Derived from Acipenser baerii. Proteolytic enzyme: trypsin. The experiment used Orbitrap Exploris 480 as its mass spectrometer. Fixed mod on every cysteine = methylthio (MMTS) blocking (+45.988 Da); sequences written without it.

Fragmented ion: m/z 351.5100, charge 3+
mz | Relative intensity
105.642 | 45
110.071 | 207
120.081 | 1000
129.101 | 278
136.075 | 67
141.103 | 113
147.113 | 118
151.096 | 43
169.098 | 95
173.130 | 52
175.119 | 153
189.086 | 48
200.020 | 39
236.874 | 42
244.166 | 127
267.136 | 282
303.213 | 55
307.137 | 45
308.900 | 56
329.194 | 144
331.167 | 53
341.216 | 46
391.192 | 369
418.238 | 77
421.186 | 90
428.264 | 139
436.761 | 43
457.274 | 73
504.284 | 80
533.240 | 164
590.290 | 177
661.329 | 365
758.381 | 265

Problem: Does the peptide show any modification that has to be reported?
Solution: None to report.

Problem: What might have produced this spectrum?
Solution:
1) FFPAGDDRK (99%)

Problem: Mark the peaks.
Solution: 120.081 imm(F) | 129.101 y1-18 | 141.103 PA-28 internal | 147.113 y1 | 169.098 PA internal | 267.136 y4(2+) | 303.213 y2 | 331.167 y6(2+) | 418.238 y3 | 590.290 y5 | 661.329 y6 | 758.381 y7

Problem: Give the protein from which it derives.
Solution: Protein disulfide-isomerase (EOD39_0113, A0A444UQJ4, Acipenser ruthenus), residues 444 to 452; the same sequence is also encoded elsewhere (other genes: 1).

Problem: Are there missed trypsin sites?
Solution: Cleavage was missed after R8, for a total of 1.

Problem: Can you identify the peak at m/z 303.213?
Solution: The peak at m/z 303.213 is assigned to y2, which represents the last 2 residues (RK), charge 1+.